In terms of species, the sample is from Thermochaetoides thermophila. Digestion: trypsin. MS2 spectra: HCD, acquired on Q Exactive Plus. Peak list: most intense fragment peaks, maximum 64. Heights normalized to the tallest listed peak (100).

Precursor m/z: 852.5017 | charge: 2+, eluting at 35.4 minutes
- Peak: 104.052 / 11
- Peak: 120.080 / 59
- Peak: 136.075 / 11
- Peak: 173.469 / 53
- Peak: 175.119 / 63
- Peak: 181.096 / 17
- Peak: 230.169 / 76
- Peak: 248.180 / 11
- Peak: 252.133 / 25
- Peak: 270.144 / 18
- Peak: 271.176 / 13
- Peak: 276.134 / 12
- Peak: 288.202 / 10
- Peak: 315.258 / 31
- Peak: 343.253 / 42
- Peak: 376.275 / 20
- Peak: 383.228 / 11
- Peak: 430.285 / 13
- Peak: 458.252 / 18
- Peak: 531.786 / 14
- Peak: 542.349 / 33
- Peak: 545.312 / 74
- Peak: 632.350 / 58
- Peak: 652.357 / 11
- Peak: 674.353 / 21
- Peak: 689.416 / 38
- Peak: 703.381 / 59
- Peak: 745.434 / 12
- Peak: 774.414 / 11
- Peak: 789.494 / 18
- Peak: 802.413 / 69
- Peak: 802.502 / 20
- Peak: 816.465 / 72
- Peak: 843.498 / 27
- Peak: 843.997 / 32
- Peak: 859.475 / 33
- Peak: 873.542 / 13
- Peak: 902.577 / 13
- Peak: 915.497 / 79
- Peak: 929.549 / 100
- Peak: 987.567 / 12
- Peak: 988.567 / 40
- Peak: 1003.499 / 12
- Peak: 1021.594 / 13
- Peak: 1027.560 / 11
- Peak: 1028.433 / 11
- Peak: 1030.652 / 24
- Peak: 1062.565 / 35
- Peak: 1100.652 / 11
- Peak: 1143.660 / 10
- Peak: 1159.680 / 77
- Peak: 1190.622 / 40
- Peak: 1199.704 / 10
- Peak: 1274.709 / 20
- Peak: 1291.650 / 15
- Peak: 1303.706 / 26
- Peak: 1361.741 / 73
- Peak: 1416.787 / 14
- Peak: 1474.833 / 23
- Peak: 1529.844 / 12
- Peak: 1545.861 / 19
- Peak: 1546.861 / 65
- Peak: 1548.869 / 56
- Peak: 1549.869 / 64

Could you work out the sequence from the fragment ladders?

For precursor m/z 852.5017 and charge 2+: neutral mass 1702.989 Da.

The y ions, taken from the C-terminus, build up from water plus a proton (19.018):
y1 175.119: +156.101 = R
y2 288.202: +113.083 = L/I
y(n) 789.494: +501.292 = an unread stretch
y(n) 902.577: +113.083 = L/I
y(n) 1159.680: +257.103 = tentatively A + W, or C(+57.02) + P, or E + Q, order unknown
y(n) 1274.709: +115.029 = D
y(n) 1361.741: +87.032 = S
Difference between MH+ and the last y ion: 342.26 = L/I with the terminal +229.16

b ions, from the N-terminus, starting at a proton (1.007):
b1 343.253: +342.246 = L/I with the terminal +229.16
b2 430.285: +87.032 = S
b3 545.312: +115.027 = D
b4 674.353: +129.041 = E
b5 802.413: +128.060 = Q
b6 915.497: +113.084 = L/I
b7 1062.565: +147.068 = F
b8 1190.622: +128.057 = Q
b9 1303.706: +113.084 = L/I
b10 1416.787: +113.081 = L/I
How far from the last b ion to MH+ minus water? 269.20 = tentatively L/I + R, order unknown

The peptide in the match is (tmt)-LSDEQIFQLLLR, at 1702.982 Da by calculation. Note that the steps do not separate L from I.

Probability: 0.90
Assigned peaks: 120.08 = imm(F), 175.12 = y1, 230.17 = whole tag, 271.18 = y2-NH3, 276.13 = int. FQ, 288.20 = y2, 315.26 = a1, 343.25 = b1, 430.29 = b2, 545.31 = b3, 674.35 = b4, 774.41 = a5, 789.49 = y6, 802.41 = b5, 843.50 = p-H2O++, 844.00 = p-H2O++ isotope, 902.58 = y7, 915.50 = b6, 1062.57 = b7, 1159.68 = y9, 1190.62 = b8, 1274.71 = y10, 1303.71 = b9, 1361.74 = y11, 1416.79 = b10